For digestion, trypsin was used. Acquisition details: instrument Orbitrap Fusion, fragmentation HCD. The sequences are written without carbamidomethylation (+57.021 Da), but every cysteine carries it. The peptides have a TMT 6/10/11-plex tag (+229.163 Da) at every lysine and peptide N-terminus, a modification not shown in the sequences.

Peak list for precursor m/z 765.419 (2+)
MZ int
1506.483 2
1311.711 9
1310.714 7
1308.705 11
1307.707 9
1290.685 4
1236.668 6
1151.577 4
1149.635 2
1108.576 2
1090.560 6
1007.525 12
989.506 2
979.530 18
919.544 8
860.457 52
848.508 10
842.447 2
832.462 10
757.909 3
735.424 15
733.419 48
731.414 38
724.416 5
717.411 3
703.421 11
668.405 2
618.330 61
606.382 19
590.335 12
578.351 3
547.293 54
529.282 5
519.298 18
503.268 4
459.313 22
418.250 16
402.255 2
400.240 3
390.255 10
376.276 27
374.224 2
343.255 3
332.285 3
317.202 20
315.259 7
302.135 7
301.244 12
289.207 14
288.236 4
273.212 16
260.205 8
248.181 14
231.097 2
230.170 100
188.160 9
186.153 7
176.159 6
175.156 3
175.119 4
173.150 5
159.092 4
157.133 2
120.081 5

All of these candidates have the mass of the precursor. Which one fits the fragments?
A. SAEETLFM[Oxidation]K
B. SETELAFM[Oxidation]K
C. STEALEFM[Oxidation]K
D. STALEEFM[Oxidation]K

STEALEFM[Oxidation]K, labeled C. Matching b and y ions: 4 for A, 5 for B, 8 for C and 6 for D.

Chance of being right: 0.99
Fragment matches: immonium F (120.081), cleaved tag (230.170), internal-TE (231.097), a1 (289.207), internal-TEA (302.135), b1 (317.202), y1 (376.276), a2 (390.255), b2-H2O (400.240), b2 (418.250), y2-CH4SO (459.313), a3 (519.298), b3-H2O (529.282), b3 (547.293), a4 (590.335), y3-CH4SO (606.382), b4 (618.330), a5 (703.421), b5 (731.414), p-CH4SO^2 (733.419), y4-CH4SO (735.424), a6 (832.462), b6-H2O (842.447), y5-CH4SO (848.508), b6 (860.457), y6-CH4SO (919.544), a7 (979.530), b7-H2O (989.506), b7 (1007.525), b8-CH4SO (1090.560), y8-CH4SO (1149.635)